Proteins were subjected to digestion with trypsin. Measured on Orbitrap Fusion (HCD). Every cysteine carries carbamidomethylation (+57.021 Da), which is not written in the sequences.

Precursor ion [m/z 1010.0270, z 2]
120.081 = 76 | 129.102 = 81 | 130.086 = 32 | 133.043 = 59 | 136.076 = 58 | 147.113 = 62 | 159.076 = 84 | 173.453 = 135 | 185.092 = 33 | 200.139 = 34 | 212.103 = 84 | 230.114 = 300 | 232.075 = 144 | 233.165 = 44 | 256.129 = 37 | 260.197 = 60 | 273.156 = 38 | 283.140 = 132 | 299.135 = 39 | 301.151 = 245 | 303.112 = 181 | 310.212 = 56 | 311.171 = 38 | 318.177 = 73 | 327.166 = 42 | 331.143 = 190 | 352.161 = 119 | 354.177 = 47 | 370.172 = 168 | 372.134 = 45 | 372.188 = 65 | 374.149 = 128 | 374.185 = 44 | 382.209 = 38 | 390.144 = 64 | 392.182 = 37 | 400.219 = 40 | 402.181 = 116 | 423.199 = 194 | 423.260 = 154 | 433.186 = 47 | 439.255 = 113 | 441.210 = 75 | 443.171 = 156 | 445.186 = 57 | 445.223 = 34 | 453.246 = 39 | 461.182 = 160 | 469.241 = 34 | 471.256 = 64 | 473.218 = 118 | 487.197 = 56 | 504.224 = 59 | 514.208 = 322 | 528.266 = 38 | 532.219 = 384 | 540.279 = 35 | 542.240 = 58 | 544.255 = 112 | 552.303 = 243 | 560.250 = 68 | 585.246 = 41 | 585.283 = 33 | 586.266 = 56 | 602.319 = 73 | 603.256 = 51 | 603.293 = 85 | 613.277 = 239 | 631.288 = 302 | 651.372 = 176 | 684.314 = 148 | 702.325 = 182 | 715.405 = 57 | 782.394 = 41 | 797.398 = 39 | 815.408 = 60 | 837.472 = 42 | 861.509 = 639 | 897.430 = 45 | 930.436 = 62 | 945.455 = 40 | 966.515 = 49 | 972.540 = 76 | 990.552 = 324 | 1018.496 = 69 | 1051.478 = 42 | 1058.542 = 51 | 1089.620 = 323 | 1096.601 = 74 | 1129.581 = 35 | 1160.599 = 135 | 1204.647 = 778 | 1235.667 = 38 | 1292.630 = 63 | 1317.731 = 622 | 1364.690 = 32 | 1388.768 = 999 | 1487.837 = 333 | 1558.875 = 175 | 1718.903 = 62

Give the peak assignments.
y12 1388.768, y10 1204.647, y7 861.509, y11 1317.731, b6 532.219, y13 1487.837, y8 990.552, y9 1089.620, b6-H2O 514.208, b7 631.288, b3 230.114, b4 301.151, y4 552.303, b7-H2O 613.277, internal-CAV 331.143, b8 702.325, internal-AAC 303.112, y5 651.372, y14 1558.875, b5 461.182, b5-H2O 443.171, y3 423.260, b8-H2O 684.314, internal-AC 232.075, b4-H2O 283.140, internal-AAAC 374.149, internal-ACAV 402.181, internal-VEPI 439.255, a7 603.293, b3-H2O 212.103, b2 159.076, y1-H2O 129.102, y8-H2O 972.540, internal-PIVEY 602.319, y1 147.113, b10 930.436, y15 1718.903, b9 815.408, y2 260.197, Imm-C(cam) 133.043, a6 504.224, Imm-Y 136.076, internal-PIVEYL 715.405, internal-PIV 310.212, y18²⁺ 966.515, a5 433.186, b9-H2O 797.398, a4 273.156, internal-VEY 392.182, y1-NH3 130.086

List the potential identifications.
SAAACAVALDVEPIVEYLK
ID confidence: almost certain, 99%

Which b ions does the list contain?
b2, b3, b4, b5, b6, b7, b8, b9 and b10.

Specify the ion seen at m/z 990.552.
The ion at m/z 990.552 is y8, corresponding to the last 8 residues (EPIVEYLK), charge 1+.

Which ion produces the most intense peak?
The peak at m/z 1388.768 is assigned to y12, which represents the last 12 residues (ALDVEPIVEYLK), charge 1+.

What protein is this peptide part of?
Aconitate hydratase B (acnB, A0AA86AM91, Sulfurospirillum multivorans), residues 594 to 612.